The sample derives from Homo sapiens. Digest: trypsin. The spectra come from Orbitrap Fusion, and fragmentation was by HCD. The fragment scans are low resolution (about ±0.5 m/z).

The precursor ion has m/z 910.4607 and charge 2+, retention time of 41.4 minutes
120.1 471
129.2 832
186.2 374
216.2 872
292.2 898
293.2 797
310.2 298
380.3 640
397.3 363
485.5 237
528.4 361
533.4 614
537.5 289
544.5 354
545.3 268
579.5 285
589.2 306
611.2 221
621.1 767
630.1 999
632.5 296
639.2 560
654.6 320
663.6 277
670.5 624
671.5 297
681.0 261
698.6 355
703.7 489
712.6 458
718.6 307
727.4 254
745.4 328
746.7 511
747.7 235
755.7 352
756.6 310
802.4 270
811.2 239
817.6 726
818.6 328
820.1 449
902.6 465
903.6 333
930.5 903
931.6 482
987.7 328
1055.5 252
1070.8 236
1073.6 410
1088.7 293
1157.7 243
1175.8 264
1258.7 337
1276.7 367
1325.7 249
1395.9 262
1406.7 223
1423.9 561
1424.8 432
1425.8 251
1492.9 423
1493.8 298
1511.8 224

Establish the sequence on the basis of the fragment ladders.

The precursor has m/z 910.4607 and charge 2+, which gives a neutral mass of 1818.907 Da.

Take water plus a proton (19.018) as the start and read the y series from the C-terminus:
y2 310.2: +291.2 = possibly C(+57.02) + M, or K/Q + Y
y3 397.3: +87.1 = S
y ion 1424.8: +1027.5 = an unresolved gap
Last y -> MH+ (whole peptide): 395.1 = an unresolved gap

From a start of one proton (1.007), the b ions read from the N-terminal end:
b2 186.2: +185.2 = possibly A + N, or G + K/Q
b ion 533.4: +347.2 = an unresolved gap
b ion 670.5: +137.1 = H
b ion 817.6: +147.1 = F
b ion 930.5: +112.9 = L/I
b ion 987.7: +57.2 = G
b ion 1088.7: +101.0 = T
b ion 1175.8: +87.1 = S
b ion 1276.7: +100.9 = T
b ion 1423.9: +147.2 = F
Remaining mass between the last b ion and MH+ - H2O: 378.0 = an unresolved gap

From b 186.2, y 1424.8 and the neutral mass: 209.9 = possibly L/I + P
From b 533.4, y 1424.8 and the neutral mass: 137.3 = H

Putting the steps together: (185.2 Da)(209.9 Da)HHFLGTSTFS(291.2 Da). This is not a full sequence. I and L are not distinguished.

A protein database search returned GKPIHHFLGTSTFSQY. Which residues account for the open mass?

185.2: GK, 185.116 by calculation
209.9: PI, 210.137 by calculation
291.2: QY, 291.122 by calculation
Calculated mass 1818.905 Da; observed 1818.907 Da.

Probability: 0.99
Labelled peaks:
310.2	y2
397.3	y3
1424.8	y12
186.2	b2
533.4	b5
670.5	b6
817.6	b7
930.5	b8
987.7	b9
1088.7	b10
1175.8	b11
1276.7	b12
639.2	b12²⁺
1423.9	b13
820.1	b15²⁺
292.2	y2-H2O
485.5	b9-H2O²⁺
1070.8	b10-H2O
1157.7	b11-H2O
579.5	b11-H2O²⁺
1492.9	b14-H2O
811.2	b15-H2O²⁺
1395.9	a13
1406.7	y12-H2O or b13-NH3
120.1	F immonium
671.5	b6+i
818.6	b7+i
931.6	b8+i
1425.8	y12+i